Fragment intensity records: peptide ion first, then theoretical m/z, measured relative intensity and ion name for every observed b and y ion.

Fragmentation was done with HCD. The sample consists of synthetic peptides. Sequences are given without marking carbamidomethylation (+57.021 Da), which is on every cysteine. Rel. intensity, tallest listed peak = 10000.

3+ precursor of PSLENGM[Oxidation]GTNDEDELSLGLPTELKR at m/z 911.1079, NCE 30
(175.119,1120)[y_1] (185.092,751)[b_2] (298.176,553)[b_3] (303.214,294)[y_2] (372.224,2808)[y_6(2+)] (416.298,458)[y_3] (427.219,1581)[b_4] (428.766,490)[y_7(2+)] (457.277,593)[y_8(2+)] (513.819,677)[y_9(2+)]
(541.262,1036)[b_5] (545.341,313)[y_4] (557.335,570)[y_10(2+)] (598.283,151)[b_6] (613.877,360)[y_11(2+)] (646.388,496)[y_5] (743.441,10000)[y_6] (745.319,1032)[b_7] (800.433,178)[y_14(2+)] (802.340,201)[b_8]
(856.525,1268)[y_7] (903.388,392)[b_9] (913.547,8086)[y_8] (914.968,229)[y_16(2+)] (994.003,502)[y_18(2+)] (1017.431,542)[b_10] (1026.631,2120)[y_9] (1067.520,194)[y_19(2+)] (1096.031,480)[y_20(2+)] (1113.663,3965)[y_10]
(1132.458,549)[b_11] (1153.052,436)[y_21(2+)] (1217.574,346)[y_22(2+)] (1226.747,736)[y_11] (1261.500,552)[b_12] (1274.116,188)[y_23(2+)] (1317.632,254)[y_24(2+)] (1355.789,352)[y_12] (1376.527,599)[b_13] (1505.570,992)[b_14]

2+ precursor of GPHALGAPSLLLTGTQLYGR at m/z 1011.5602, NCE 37
(155.081,505)[b_2] (175.119,1583)[y_1] (232.140,481)[y_2] (292.140,5439)[b_3] (363.178,5312)[b_4] (395.204,590)[y_3] (476.262,1654)[b_5] (533.283,1196)[b_6] (604.320,2517)[b_7] (636.346,359)[y_5]
(794.416,980)[y_7] (895.463,1102)[y_8] (1008.547,1582)[y_9] (1121.631,1142)[y_10] (1234.715,538)[y_11] (1321.747,398)[y_12] (1418.800,10000)[y_13] (1489.837,1884)[y_14] (1546.859,5601)[y_15] (1659.943,2766)[y_16]
(1730.980,2084)[y_17]

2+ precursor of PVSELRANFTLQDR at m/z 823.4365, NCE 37
(175.119,10000)[y_1] (197.128,3254)[b_2] (284.160,1477)[b_3] (290.146,797)[y_2] (413.203,1958)[b_4] (418.204,686)[y_3] (507.772,383)[b_9(2+)] (526.287,413)[b_5] (531.289,729)[y_4] (558.296,461)[b_10(2+)]
(560.797,409)[y_9(2+)] (617.339,5103)[y_10(2+)] (632.336,1021)[y_5] (681.860,456)[y_11(2+)] (682.388,1448)[b_6] (725.376,630)[y_12(2+)] (736.381,399)[b_13(2+)] (753.425,275)[b_7] (774.910,386)[y_13(2+)] (779.405,1061)[y_6]
(867.468,886)[b_8] (893.448,1648)[y_7] (964.485,3760)[y_8] (1014.537,541)[b_9] (1115.584,1069)[b_10] (1228.668,713)[b_11] (1356.727,392)[b_12] (1471.754,3550)[b_13]

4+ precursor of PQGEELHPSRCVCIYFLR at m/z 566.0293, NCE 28
(175.119,93)[y_1] (226.119,315)[b_2] (283.140,25)[b_3] (288.203,19)[y_2] (299.671,19)[y_4(2+)] (396.188,570)[b_7(2+)] (412.183,74)[b_4] (435.271,73)[y_3] (490.916,285)[y_11(3+)] (517.566,79)[b_13(3+)]
(536.603,178)[y_12(3+)] (541.225,200)[b_5] (555.261,112)[b_14(3+)] (566.281,10000)[b_10(2+)] (574.297,292)[y_13(3+)] (598.335,216)[y_4] (609.615,42)[b_15(3+)] (617.312,50)[y_14(3+)] (643.828,15)[y_9(2+)] (654.309,349)[b_6]
(660.326,37)[y_15(3+)] (679.333,1063)[y_16(3+)] (687.344,89)[y_10(2+)] (696.333,22)[b_17(3+)] (711.419,74)[y_5] (722.019,388)[y_17(3+)] (735.871,2524)[y_11(2+)] (775.846,39)[b_13(2+)] (791.368,99)[b_7] (804.400,180)[y_12(2+)]
(860.942,37)[y_13(2+)] (871.449,41)[y_6] (925.464,23)[y_14(2+)] (987.453,25)[b_16(2+)]

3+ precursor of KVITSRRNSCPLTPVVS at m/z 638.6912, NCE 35
(106.050,1570)[y_1] (205.118,2384)[y_2] (228.171,533)[b_2] (401.239,224)[y_4] (478.293,193)[b_8(2+)] (601.825,624)[b_10(2+)] (615.319,169)[y_11(2+)] (650.351,244)[b_11(2+)] (706.893,1360)[b_12(2+)] (757.417,7065)[b_13(2+)]
(805.943,1533)[b_14(2+)] (855.478,10000)[b_15(2+)] (893.486,359)[y_16(2+)] (905.012,555)[b_16(2+)]

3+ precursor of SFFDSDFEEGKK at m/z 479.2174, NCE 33
(147.113,4246)[y_1] (235.108,10000)[b_2] (332.229,878)[y_3] (369.195,630)[y_6(2+)] (461.272,1709)[y_4] (470.225,1854)[y_8(2+)] (527.738,1793)[y_9(2+)] (590.314,1284)[y_5] (601.272,2014)[y_10(2+)] (737.383,1754)[y_6]
(852.410,898)[y_7] (939.442,3176)[y_8] (1054.469,1975)[y_9]